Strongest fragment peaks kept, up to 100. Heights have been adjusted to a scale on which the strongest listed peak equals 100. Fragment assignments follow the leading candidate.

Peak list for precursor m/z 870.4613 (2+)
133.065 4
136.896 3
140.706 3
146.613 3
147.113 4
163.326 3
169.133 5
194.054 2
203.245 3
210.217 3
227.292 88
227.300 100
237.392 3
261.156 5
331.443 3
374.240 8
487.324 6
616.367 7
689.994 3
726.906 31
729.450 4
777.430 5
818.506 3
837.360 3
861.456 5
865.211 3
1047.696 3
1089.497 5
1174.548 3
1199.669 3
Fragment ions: 147.113: y1 | 261.156: y2 | 374.240: y3 | 487.324: y4 | 616.367: y5 | 729.450: y6 | 1199.669: y10 | 726.906: y13++ | 777.430: y14++ | 861.456: prec-H2O++
Possible identities:
1) ADTPVGNDQLLEILNK (prob. 0.99)
Molecular formula: C75H126N20O27; Monoisotopic mass: 1738.9101 Da; Intensity explained: 24%; Bond coverage: 9 of 15; From protein: Periostin (POSTN, Q15063); Location: 631-646; Protein's organism: Homo sapiens; Measured neutral mass: 1738.908 Da; Peptide ends: one end was not made by the enzyme; Residues whose order the peaks leave open: A1-D2, P4-G6, N7-L10

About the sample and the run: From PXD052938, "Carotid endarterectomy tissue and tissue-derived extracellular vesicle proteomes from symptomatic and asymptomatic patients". Sample species: Homo sapiens. enzyme=trypsin. Setup: Orbitrap Exploris 480, HCD.